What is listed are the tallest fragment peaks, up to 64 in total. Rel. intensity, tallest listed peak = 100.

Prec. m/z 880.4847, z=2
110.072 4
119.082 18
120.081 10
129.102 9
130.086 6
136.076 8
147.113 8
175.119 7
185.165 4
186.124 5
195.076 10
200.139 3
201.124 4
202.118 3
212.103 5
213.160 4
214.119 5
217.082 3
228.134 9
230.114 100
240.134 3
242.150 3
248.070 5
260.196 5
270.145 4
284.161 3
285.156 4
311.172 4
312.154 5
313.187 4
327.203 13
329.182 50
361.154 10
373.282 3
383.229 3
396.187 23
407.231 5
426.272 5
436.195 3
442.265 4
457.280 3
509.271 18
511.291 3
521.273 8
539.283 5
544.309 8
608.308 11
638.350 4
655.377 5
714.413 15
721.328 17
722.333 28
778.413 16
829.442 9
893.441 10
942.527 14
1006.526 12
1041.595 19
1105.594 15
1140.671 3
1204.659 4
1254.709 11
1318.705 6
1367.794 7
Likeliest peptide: TQVINVVLDGLSNM[+15.9949]LK, 99%
Explained intensity: 69%; Backbone bonds with an ion: 13 of 15; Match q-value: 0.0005; Measured neutral mass: 1758.955 Da; Termini: one end was not made by the enzyme; Order taken from the database: T1-Q2, G10-L11
Fragment assignments: 147.113 = y1, 260.196 = y2, 407.231 = y3, 521.273 = y4, 608.308 = y5, 778.413 = y7, 893.441 = y8, 1006.526 = y9, 1105.594 = y10, 1204.659 = y11, 1318.705 = y12, 230.114 = b2, 329.182 = b3, 442.265 = b4, 655.377 = b6, 129.102 = y1-H2O, 130.086 = y1-NH3, 457.280 = y4-CH4SO, 544.309 = y5-CH4SO, 714.413 = y7-CH4SO, 829.442 = y8-CH4SO, 942.527 = y9-CH4SO, 1041.595 = y10-CH4SO, 1254.709 = y12-CH4SO, 1367.794 = y13-CH4SO, 212.103 = b2-H2O, 311.172 = b3-H2O, 312.154 = b3-NH3, 539.283 = b5-NH3, 638.350 = b6-NH3, 202.118 = a2, 185.165 = VI-CO internal, 186.124 = NV-CO internal, 200.139 = QV-CO internal, 201.124 = LS internal, 213.160 = VI internal, 214.119 = NV internal, 228.134 = QV internal, 313.187 = NVV internal, 327.203 = VIN internal, 426.272 = VINV internal

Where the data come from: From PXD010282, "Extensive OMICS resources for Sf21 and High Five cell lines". Organisms in this study: Spodoptera frugiperda and Trichoplusia ni. The sample: strain: Sf21; material: cells; extract: tryptic peptides, high pH reversed-phase prefractionated; method: MaxQuant Andromeda peak list, HCD FTMS. The protease here was trypsin. Note that fragments of known charge are reported as if singly charged.